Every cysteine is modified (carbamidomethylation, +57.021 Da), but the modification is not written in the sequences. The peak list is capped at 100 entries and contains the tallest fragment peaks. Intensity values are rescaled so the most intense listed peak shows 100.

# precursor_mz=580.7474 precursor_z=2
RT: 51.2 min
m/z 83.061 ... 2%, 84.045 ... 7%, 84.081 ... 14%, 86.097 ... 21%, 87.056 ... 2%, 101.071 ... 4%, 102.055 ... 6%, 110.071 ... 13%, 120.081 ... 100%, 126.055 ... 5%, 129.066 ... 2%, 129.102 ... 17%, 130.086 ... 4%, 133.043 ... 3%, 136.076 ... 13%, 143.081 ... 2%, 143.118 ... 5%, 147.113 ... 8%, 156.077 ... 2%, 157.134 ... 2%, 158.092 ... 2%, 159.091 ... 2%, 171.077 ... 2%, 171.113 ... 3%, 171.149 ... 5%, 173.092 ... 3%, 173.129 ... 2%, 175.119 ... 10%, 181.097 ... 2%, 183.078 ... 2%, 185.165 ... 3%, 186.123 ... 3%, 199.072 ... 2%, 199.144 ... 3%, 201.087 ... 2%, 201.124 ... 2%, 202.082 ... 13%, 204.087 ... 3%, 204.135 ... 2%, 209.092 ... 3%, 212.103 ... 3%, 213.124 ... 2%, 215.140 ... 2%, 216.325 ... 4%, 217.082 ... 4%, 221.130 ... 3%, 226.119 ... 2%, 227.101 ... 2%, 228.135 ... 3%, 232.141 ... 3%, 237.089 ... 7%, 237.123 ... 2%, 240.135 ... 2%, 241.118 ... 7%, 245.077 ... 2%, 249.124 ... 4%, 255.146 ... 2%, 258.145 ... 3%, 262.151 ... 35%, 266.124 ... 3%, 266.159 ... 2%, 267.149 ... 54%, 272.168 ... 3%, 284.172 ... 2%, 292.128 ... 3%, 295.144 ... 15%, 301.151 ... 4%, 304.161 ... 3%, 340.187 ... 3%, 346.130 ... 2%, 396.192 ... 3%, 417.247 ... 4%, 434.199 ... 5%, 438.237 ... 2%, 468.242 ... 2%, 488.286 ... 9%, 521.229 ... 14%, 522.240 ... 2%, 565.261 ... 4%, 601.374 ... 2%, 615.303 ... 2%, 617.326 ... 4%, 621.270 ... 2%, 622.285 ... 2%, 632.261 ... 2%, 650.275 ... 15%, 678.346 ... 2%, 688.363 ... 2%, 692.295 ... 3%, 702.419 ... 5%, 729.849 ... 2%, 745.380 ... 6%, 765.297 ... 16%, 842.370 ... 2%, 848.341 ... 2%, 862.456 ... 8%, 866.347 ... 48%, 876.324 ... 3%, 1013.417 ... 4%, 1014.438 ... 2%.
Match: FFTDESGDSR
Chance of being right: 0.99
Could also be: none in contention
Formula: C49H69N13O20
Mass error: +1.8 ppm
Explained intensity: 53%
Bond coverage: 8 of 9
Source protein: Complement C1r subcomponent (C1R, P00736)
Protein positions: 287-296
Neutral mass: 1159.480 Da
Termini: one end was not made by the enzyme
Order taken from the database: G7-D8
Matched peaks: 175.119 (y1), 262.151 (y2), 434.199 (y4), 521.229 (y5), 650.275 (y6), 765.297 (y7), 866.347 (y8), 1013.417 (y9), 295.144 (b2), 396.192 (b3), 158.092 (y1-NH3), 632.261 (y6-H2O), 848.341 (y8-H2O), 267.149 (a2), 199.072 (internal TD-H2O), 217.082 (internal TD), 221.130 (internal FT-CO), 245.077 (internal DE), 249.124 (internal FT), 84.045 (imm(E-H2O)), 102.055 (imm(E)), 120.081 (imm(F))

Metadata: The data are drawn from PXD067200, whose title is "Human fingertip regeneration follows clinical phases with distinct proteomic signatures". Source species: Homo sapiens. Conditions of this sample: material: wound fluid; clinical group: fingertip amputation wound; treatment: silicone finger cap. Digested with trypsin. The mass spectrometer was Q Exactive HF.